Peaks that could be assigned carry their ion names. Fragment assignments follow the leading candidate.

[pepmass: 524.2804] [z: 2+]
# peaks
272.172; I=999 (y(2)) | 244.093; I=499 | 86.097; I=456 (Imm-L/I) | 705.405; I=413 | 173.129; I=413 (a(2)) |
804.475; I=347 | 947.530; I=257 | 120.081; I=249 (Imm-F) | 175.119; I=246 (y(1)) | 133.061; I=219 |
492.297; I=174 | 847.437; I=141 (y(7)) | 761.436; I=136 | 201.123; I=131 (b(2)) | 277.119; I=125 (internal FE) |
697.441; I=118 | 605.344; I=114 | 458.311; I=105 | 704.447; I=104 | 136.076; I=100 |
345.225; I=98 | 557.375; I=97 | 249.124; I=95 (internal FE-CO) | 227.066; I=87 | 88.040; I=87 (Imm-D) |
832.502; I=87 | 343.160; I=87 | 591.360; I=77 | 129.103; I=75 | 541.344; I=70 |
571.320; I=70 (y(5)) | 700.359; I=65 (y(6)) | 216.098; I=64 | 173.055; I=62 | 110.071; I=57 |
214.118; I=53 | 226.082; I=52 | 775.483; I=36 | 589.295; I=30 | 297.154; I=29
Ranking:
1. SIFELADPR (80%)
Precursor neutral mass: 1046.546 Da

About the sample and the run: The sample derives from Sordaria macrospora. Sample conditions: material: mycelium; medium: biomalt maize medium (BMM), liquid; time: 3 days growth; extract: anti-TagRFP-T pulldown, in-gel tryptic digest. Proteins were subjected to digestion with trypsin. The spectra were recorded on Q Exactive HF. Fragment m/z values are singly charged equivalents where a charge could be assigned, and as recorded otherwise.